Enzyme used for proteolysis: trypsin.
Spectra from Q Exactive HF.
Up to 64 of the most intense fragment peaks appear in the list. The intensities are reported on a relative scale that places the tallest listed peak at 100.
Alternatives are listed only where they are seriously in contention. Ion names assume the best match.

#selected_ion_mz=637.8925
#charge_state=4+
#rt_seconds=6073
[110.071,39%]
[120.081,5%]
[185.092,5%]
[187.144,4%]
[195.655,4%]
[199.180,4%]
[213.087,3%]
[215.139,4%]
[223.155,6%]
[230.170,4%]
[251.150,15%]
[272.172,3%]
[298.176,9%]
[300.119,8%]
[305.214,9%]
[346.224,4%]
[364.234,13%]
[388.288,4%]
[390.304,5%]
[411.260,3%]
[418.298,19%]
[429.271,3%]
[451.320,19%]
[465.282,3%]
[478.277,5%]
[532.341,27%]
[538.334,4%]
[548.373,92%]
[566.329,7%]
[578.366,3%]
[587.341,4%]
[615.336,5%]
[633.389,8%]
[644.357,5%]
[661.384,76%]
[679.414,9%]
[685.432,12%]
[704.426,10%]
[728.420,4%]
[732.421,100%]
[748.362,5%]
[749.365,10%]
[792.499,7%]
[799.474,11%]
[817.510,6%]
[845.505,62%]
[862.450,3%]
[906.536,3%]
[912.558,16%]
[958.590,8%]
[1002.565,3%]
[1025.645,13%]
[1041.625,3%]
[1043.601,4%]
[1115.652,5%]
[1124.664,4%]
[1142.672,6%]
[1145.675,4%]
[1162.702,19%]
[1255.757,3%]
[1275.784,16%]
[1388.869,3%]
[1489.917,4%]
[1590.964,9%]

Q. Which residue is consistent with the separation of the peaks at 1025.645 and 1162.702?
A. The step is 137.057; histidine (H) has residue mass 137.059 and matches it.

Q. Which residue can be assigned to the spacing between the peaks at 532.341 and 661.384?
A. With a residue mass of 129.043, glutamate (E) matches the gap of 129.043.

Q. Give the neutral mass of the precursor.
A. The neutral mass is 2547.541 Da, from (m/z − 1.00728) × 4.

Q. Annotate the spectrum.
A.
- y1+ +K(+304.21), 451.32
- y2+ +P, 548.37
- y3+ +H, 685.43
- y4+ +N, 799.47
- y5+ +L, 912.56
- y6+ +L, 1025.65
- y7+ +H, 1162.70
- y8+ +L, 1275.78
- y9+ +I, 1388.87
- y10+ +T, 1489.92
- y11+ +T, 1590.96
- b1+ +(+304.21)-I, 418.30
- b2+ +N, 532.34
- b3+ +E, 661.38
- b4+ +A, 732.42
- b5+ +L, 845.51
- b6+ +I, 958.59
- y7-NH3+, 1145.68
- b3-NH3+, 644.36
- b7-H2O+, 1041.63
- b8-H2O+, 1142.67
- b9-H2O+, 1255.76
- a1+, 390.30
- a4+, 704.43
- a5+, 817.51
- prec-H2O++++, 633.39
- int. IT-CO, 187.14
- int. IT, 215.14
- int. LH-CO, 223.16
- int. LH, 251.15
- int. ILH, 364.23
- int. LITT, 429.27
- int. TILH, 465.28
- int. HLLN, 478.28
- imm. H, 110.07
- whole tag, 305.21

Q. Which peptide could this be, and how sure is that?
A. (+304.21)-INEALITTILHLLNHPK(+304.21)
Conf.: very high